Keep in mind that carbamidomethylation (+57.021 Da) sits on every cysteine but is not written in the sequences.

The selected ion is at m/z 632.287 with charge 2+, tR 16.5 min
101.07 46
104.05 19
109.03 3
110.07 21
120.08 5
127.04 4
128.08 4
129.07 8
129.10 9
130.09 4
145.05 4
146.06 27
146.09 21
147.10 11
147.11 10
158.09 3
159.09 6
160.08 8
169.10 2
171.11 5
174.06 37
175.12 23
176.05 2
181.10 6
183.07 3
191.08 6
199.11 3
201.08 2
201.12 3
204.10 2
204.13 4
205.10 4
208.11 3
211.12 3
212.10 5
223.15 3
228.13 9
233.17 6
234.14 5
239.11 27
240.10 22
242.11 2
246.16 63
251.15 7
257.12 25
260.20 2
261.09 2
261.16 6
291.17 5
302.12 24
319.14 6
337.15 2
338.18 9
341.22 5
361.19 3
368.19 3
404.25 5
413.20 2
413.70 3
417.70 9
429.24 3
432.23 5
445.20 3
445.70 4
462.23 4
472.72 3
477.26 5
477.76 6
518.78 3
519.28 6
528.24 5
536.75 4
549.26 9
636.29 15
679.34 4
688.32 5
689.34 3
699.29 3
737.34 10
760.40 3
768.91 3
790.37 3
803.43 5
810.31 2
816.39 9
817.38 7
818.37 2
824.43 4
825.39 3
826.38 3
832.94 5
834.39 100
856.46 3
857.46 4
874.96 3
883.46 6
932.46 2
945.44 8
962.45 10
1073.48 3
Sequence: (ac)-MQQPTSSTDAR [99%]
Chemical formula: C49H82N16O21S | Theoretical neutral mass: 1262.5561 Da | Backbone bonds with an ion: 10 of 10 | Taxon: Chlamydomonas reinhardtii | Order not fixed by the main ion series: none
Fragment annotation:
834.39  y8+
246.16  y2+
101.07  imm(Q)
174.06  b1+
146.06  a1+
257.12  QQ internal
302.12  b2+
175.12  y1+
104.05  imm(M)
636.29  y6+
962.45  y9+
737.34  y7+
816.39  y8-H2O+
417.70  y8++
549.26  y5+
945.44  y9-NH3+
181.10  PT-H2O internal
171.11  PT-CO internal
462.23  y4+
536.75  y10-H2O++
361.19  y3+
199.11  PT internal
472.72  y9-H2O++
158.09  y1-NH3+
1073.48  y10-NH3+

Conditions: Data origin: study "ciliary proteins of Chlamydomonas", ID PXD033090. The sample was prepared from Chlamydomonas reinhardtii. Recorded for this sample: strain: 21gr (CC-1690, mt+); genotype: wild type; material: cilia. Digestion was done with trypsin. Precursors were fragmented using HCD; instrument: Q Exactive HF.